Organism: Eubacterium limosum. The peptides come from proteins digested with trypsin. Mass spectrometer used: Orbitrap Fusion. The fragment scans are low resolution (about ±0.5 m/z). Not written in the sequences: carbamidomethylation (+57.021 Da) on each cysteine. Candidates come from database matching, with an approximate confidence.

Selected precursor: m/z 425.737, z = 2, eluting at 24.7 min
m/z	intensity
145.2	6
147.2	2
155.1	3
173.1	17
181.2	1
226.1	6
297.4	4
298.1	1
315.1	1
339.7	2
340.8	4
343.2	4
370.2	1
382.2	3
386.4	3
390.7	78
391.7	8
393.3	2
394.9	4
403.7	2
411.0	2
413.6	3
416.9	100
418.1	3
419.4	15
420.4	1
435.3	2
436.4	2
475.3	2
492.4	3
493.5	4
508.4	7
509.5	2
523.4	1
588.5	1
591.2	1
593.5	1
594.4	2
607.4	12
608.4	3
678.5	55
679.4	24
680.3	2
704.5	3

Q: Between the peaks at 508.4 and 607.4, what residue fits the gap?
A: With a residue mass of 99.1, valine (V) matches the gap of 99.0.

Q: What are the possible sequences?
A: ATAVDFVK (prob. 0.99)

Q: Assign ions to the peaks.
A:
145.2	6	a2
147.2	2	y1
155.1	3	b2-H2O
173.1	17	b2
181.2	1	?
226.1	6	b3-H2O
297.4	4	?
298.1	1	?
315.1	1	?
339.7	2	?
340.8	4	?
343.2	4	b4
370.2	1	?
382.2	3	?
386.4	3	?
390.7	78	y7^2
391.7	8	?
393.3	2	y3
394.9	4	?
403.7	2	?
411.0	2	?
413.6	3	?
416.9	100	prec-H2O^2
418.1	3	?
419.4	15	?
420.4	1	?
435.3	2	?
436.4	2	?
475.3	2	?
492.4	3	?
493.5	4	?
508.4	7	y4
509.5	2	y4 isotope
523.4	1	?
588.5	1	?
591.2	1	?
593.5	1	?
594.4	2	?
607.4	12	y5
608.4	3	y5 isotope
678.5	55	y6
679.4	24	y6 isotope
680.3	2	?
704.5	3	b7